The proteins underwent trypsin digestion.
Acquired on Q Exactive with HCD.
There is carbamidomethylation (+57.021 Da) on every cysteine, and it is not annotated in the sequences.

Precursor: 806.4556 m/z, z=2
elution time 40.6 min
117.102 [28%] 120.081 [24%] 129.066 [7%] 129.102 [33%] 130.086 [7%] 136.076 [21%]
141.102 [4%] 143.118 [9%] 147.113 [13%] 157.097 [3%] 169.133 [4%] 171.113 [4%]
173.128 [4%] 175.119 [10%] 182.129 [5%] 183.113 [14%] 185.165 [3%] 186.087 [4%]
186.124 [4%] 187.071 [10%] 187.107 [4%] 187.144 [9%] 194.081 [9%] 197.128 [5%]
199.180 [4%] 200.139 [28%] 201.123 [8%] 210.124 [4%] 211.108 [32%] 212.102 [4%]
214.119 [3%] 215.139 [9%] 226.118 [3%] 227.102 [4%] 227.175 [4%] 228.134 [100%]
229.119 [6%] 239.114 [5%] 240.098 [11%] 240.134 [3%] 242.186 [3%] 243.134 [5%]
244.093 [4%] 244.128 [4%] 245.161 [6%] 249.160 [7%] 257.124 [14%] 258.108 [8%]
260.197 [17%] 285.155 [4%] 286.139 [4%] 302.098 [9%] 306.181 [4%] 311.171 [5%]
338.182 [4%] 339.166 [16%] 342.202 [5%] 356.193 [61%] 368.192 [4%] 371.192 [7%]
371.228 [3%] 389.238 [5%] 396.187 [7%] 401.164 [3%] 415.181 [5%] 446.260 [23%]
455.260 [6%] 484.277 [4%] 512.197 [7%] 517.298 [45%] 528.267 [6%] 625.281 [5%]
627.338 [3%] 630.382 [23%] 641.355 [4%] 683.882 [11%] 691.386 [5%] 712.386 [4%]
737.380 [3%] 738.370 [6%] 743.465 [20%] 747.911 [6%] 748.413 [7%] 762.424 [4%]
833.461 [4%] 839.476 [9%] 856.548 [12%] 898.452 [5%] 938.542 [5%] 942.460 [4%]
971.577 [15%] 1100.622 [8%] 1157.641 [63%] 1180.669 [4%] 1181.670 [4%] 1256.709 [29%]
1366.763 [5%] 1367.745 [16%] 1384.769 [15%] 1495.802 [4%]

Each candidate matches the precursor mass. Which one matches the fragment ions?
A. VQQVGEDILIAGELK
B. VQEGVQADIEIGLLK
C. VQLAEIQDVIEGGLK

A.

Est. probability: 99%
Annotated peaks:
| m/z | ion |
|---|---|
| 129.066 | AG internal |
| 129.102 | y(1)-H2O+ |
| 130.086 | y(1)-NH3+ |
| 147.113 | y(1)+ |
| 157.097 | VG internal |
| 187.071 | GE internal |
| 199.180 | IL-CO internal |
| 200.139 | a(2)+ |
| 201.123 | DI-CO internal |
| 210.124 | b(2)-H2O+ |
| 211.108 | b(2)-NH3+ |
| 215.139 | EL-CO internal |
| 227.175 | IL internal |
| 228.134 | b(2)+ |
| 229.119 | DI internal |
| 240.098 | AGE-H2O internal |
| 242.186 | y(2)-H2O+ |
| 243.134 | EL internal |
| 257.124 | QQ internal |
| 258.108 | AGE internal |
| 260.197 | y(2)+ |
| 285.155 | QVG internal |
| 286.139 | VGE internal |
| 302.098 | GED internal |
| 338.182 | b(3)-H2O+ |
| 339.166 | b(3)-NH3+ |
| 342.202 | DIL internal |
| 356.193 | b(3)+ |
| 371.192 | IAGE internal |
| 371.228 | y(3)-H2O+ |
| 389.238 | y(3)+ |
| 401.164 | VGED internal |
| 415.181 | GEDI internal |
| 446.260 | y(4)+ |
| 455.260 | b(4)+ |
| 517.298 | y(5)+ |
| 630.382 | y(6)+ |
| 683.882 | y(13)-H2O++ |
| 743.465 | y(7)+ |
| 747.911 | y(14)-H2O++ |
| 748.413 | y(14)-H2O++ isotope |
| 856.548 | y(8)+ |
| 971.577 | y(9)+ |
| 1100.622 | y(10)+ |
| 1157.641 | y(11)+ |
| 1256.709 | y(12)+ |
| 1366.763 | y(13)-H2O+ |
| 1367.745 | y(13)-NH3+ |
| 1384.769 | y(13)+ |
| 1495.802 | y(14)-NH3+ |